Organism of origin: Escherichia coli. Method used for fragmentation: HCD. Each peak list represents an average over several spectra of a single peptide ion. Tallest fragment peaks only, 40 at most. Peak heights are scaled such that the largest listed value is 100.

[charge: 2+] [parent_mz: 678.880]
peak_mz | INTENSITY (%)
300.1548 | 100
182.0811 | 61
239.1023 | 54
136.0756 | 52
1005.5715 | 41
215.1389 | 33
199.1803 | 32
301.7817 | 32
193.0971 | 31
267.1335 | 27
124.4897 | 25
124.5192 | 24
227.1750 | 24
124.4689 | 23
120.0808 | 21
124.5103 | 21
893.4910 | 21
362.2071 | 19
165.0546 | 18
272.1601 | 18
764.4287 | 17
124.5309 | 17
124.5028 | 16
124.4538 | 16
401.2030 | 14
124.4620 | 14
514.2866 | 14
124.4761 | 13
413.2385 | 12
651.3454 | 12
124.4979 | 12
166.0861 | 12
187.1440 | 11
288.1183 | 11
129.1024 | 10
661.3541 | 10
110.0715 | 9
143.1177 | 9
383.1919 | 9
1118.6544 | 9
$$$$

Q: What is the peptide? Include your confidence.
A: {"LLTEHGIQLLGY": 0.99}

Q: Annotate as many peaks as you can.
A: 182.0811 [y1]; 239.1023 [y2]; 227.1750 [b2]; 651.3454 [b6]; 764.4287 [b7]; 1005.5715 [b9]; 1118.6544 [b10]; 199.1803 [a2]; 110.0715 [imm(H)]; 136.0756 [imm(Y)]

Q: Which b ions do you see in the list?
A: b2, b6, b7, b9 and b10.